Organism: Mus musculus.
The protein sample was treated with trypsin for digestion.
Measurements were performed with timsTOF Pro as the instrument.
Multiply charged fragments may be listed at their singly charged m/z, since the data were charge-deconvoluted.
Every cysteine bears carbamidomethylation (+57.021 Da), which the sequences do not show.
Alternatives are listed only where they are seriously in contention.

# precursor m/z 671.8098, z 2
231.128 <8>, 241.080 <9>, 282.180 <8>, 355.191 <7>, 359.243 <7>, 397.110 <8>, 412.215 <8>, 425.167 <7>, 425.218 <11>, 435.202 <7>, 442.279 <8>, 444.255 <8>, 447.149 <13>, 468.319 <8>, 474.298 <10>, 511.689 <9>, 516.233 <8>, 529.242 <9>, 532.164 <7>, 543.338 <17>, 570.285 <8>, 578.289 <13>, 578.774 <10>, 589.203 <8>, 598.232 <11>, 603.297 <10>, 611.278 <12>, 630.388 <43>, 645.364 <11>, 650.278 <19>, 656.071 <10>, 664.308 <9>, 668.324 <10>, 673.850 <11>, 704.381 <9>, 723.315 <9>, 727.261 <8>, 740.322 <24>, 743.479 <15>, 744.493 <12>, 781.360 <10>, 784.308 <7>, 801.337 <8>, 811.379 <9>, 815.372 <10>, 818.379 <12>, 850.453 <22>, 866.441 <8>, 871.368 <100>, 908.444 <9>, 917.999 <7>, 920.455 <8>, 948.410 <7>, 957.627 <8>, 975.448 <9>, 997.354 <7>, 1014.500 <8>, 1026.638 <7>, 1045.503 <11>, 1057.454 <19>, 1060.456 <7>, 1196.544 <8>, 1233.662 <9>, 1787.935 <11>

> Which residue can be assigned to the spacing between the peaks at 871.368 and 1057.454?
The observed gap, 186.086, agrees with the residue mass of tryptophan (W), 186.079.

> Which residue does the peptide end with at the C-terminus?
K, lysine.

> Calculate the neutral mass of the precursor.
A neutral mass of 1341.605 Da follows from (m/z − 1.00728) × 2.

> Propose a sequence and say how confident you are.
LTAWMEADFMK, near certain

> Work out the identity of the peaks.
871.368 → y7+
740.322 → y6+
1057.454 → y8+
447.149 → internal MEAD
611.278 → y5+
425.218 → y3+
603.297 → b5+
723.315 → y6-NH3+

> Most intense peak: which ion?
Peak at m/z 871.368, assigned y7+: the last 7 residues (MEADFMK), charge 1+.